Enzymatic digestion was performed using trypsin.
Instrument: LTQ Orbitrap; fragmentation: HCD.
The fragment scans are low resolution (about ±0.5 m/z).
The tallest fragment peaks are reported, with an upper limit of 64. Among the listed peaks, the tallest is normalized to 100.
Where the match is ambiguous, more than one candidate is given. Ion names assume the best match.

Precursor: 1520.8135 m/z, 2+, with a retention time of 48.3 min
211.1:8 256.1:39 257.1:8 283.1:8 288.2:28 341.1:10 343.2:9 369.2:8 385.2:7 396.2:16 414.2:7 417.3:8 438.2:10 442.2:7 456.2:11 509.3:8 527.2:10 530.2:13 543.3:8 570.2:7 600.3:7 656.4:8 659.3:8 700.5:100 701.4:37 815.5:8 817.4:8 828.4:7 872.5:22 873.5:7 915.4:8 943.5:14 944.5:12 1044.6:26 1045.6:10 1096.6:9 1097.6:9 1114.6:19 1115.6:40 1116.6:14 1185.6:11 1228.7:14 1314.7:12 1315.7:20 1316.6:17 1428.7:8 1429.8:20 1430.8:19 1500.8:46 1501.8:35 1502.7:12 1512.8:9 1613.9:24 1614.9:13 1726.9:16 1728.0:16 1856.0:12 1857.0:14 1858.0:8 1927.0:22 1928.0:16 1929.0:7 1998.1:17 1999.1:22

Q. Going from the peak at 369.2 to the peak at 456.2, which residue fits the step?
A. The interval measures 87.0 and matches serine (S), residue mass 87.0.

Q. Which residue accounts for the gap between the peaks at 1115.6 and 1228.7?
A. The gap amounts to 113.1; the matching residue is leucine or isoleucine (L/I) at residue mass 113.1.

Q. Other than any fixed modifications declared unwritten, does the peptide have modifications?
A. None.

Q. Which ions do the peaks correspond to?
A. 256.1 (b3) | 288.2 (y2) | 341.1 (a4) | 369.2 (b4) | 417.3 (y3) | 438.2 (b5-18) | 456.2 (b5) | 509.3 (b6-18) | 527.2 (b6) | 530.2 (y4) | 656.4 (b7) | 700.5 (y6) | 701.4 (y6 isotope) | 815.5 (y7) | 828.4 (b9) | 872.5 (y8) | 873.5 (y8 isotope) | 915.4 (b10) | 943.5 (y9) | 1044.6 (y10) | 1045.6 (y10 isotope) | 1096.6 (b12-18) | 1097.6 (b12-17 or y11-18) | 1114.6 (b12) | 1115.6 (y11) | 1116.6 (y11 isotope) | 1185.6 (b13) | 1228.7 (y12) | 1314.7 (b14) | 1315.7 (y13) | 1316.6 (y13 isotope) | 1429.8 (y14) | 1430.8 (y14 isotope) | 1500.8 (y15) | 1501.8 (y15 isotope) | 1613.9 (y16) | 1614.9 (y16 isotope) | 1726.9 (y17) | 1728.0 (y17 isotope) | 1856.0 (y18) | 1857.0 (y18 isotope) | 1927.0 (y19) | 1928.0 (y19 isotope) | 1998.1 (y20) | 1999.1 (y20 isotope)

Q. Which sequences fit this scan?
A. AAIISAEGDSKAAELIANSLATAGDGLIELR
Match confidence: very strong, 99%
Competing matches: nothing close